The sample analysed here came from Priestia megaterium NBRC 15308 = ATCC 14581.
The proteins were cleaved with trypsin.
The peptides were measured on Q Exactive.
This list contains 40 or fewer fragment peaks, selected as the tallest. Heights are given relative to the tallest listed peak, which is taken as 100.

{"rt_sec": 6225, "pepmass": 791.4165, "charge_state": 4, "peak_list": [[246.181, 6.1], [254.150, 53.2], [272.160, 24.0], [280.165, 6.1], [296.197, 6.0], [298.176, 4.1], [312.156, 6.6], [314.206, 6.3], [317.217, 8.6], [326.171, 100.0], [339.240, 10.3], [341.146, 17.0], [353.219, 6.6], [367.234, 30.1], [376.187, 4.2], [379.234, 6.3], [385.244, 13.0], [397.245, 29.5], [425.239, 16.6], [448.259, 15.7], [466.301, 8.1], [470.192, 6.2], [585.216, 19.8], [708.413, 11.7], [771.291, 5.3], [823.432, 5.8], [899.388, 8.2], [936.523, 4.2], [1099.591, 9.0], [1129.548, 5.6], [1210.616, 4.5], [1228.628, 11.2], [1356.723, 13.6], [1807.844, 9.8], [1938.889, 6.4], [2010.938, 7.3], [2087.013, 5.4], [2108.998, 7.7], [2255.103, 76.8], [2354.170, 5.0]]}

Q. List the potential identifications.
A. AVTIVPDLVPAGDEDWKKEYLDFIMAVK
Conf.: 99%

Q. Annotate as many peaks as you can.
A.
y2 246.18
y3 317.22
y4 448.26
y6 708.41
y7 823.43
y8 936.52
y9 1099.59
y10 1228.63
y11 1356.72
y17 2087.01
y19 2255.10
y20 2354.17
b3 272.16
b4 385.24
y10-H2O 1210.62
b3-H2O 254.15
b4-H2O 367.23
b5-H2O 466.30
internal-VTI-H2O 296.20
internal-VPD 312.16
internal-VTI 314.21
internal-PDL 326.17
internal-PAGD 341.15
internal-LDF 376.19
internal-IVPD 425.24
internal-PAGDED 585.22